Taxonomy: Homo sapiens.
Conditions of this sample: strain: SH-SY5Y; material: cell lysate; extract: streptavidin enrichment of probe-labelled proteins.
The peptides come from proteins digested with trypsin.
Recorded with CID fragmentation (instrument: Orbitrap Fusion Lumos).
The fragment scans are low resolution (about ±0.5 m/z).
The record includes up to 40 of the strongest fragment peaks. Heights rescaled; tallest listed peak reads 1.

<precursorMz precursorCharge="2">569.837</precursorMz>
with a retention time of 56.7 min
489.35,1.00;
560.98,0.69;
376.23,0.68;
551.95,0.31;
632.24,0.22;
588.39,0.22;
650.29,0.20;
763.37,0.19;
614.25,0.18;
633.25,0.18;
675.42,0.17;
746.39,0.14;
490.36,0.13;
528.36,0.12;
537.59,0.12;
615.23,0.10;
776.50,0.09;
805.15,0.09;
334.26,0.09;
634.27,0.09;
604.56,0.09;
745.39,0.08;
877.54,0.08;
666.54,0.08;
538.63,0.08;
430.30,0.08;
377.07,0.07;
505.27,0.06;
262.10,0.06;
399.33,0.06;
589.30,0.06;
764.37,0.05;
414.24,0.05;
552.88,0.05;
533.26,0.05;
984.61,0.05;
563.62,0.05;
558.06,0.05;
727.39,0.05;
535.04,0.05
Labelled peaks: 489.35 = y2, 560.98 = precursor-H2O^2+, 376.23 = y1, 632.24 = b6-H2O, 588.39 = y3, 650.29 = b6, 763.37 = b7, 675.42 = y4, 746.39 = b7-NH3, 490.36 = y2 M+1, 776.50 = y5, 745.39 = b7-H2O, 877.54 = y6, 430.30 = y6-H2O^2+, 377.07 = y1 M+1, 262.10 = b2, 589.30 = y3 M+1, 764.37 = b7 M+1, 533.26 = b5-H2O
Best hit: FNTTSVIK[TMT6plex] - 0.99
Chemical formula: C49[13C]4H88N11[15N]O15 | Theoretical neutral mass: 1137.6597 Da | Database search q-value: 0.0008 | Protein: 116 kDa U5 small nuclear ribonucleoprotein component (EFTUD2, Q15029) | Protein positions: 582-589 | Neutral mass: 1137.659 Da | Residues the ladder does not order: F1-N2